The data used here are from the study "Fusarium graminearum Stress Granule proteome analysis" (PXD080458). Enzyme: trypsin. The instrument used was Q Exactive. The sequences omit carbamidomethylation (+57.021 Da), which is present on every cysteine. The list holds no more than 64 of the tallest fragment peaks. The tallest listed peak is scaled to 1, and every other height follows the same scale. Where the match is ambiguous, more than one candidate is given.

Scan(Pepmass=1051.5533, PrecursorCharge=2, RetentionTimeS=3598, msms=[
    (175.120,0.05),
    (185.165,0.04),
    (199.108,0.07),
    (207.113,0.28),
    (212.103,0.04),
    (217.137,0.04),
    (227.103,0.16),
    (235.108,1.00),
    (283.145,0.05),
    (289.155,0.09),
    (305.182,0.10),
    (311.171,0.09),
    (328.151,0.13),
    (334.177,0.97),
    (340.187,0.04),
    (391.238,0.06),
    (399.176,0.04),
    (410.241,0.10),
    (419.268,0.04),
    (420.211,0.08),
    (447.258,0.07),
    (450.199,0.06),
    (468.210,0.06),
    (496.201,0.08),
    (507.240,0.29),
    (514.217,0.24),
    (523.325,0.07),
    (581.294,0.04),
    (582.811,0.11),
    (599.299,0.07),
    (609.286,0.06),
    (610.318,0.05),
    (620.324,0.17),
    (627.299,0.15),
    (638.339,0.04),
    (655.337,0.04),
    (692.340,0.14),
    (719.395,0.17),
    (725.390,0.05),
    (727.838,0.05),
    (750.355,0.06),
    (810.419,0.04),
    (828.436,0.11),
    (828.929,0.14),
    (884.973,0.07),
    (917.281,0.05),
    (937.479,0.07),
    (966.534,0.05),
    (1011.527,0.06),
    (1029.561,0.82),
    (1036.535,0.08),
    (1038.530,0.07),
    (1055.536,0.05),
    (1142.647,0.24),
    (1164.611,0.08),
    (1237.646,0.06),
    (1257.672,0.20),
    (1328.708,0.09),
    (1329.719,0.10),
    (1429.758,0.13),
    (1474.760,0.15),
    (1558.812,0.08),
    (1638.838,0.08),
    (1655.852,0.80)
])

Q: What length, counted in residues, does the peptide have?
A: It has 20 residues.

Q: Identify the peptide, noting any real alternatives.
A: SFVLPETADLPNVVISDTGK [confident, 99%]

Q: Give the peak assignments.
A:
199.11 internal-PE-28
207.11 a(2)
212.10 internal-PN
227.10 internal-PE
235.11 b(2)
305.18 y(3)
311.17 internal-PNV
328.15 internal-PET
334.18 b(3)
340.19 internal-LPE
410.24 internal-PNVV
419.27 a(4)
420.21 y(4)
447.26 b(4)
507.24 y(5)
514.22 internal-PETAD
523.33 internal-PNVVI
620.32 y(6)
627.30 internal-PETADL
719.40 y(7)
828.44 y(16)^2
884.97 y(17)^2
1029.56 y(10)
1055.54 b(10)-18
1142.65 y(11)
1257.67 y(12)
1328.71 y(13)
1329.72 y(13)+i
1429.76 y(14)
1558.81 y(15)
1638.84 y(16)-17
1655.85 y(16)

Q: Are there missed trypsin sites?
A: Missed cleavages: none.